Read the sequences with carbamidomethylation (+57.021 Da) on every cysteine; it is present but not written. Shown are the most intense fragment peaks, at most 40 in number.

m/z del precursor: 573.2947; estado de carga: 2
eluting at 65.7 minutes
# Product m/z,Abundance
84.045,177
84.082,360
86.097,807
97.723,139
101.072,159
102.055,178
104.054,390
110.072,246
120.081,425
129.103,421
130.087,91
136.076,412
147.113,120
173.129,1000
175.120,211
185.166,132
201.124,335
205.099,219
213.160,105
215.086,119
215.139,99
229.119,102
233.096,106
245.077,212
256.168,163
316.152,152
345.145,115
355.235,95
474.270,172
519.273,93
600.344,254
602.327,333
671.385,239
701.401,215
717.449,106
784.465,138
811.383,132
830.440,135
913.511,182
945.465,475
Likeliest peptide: SLDEVQGLER
Estimated probability: 0.90
Theoretical neutral mass: 1144.5724 Da; Precursor error: +2.1 ppm; Bonds covered: 6 of 9; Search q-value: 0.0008; Species: Nematostella vectensis; Observed mass: 1144.575 Da; Order not shown by the fragments: S1-L2, G7-E9
Matched peaks: 175.12 = y1 | 474.27 = y4 | 602.33 = y5 | 701.40 = y6 | 830.44 = y7 | 945.47 = y8 | 201.12 = b2 | 316.15 = b3 | 173.13 = a2 | 229.12 = int LD | 245.08 = int DE | 84.05 = Imm-E-H2O | 86.10 = Imm-L/I | 101.07 = Imm-Q | 102.06 = Imm-E

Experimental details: The sample was prepared from Nematostella vectensis. Recorded for this sample: material: whole polyps (3 females pooled); strain: North Carolina population; treatment: control (20 °C, normal conditions). Protease used: trypsin. The instrument in this experiment was Q Exactive; ions were fragmented by HCD.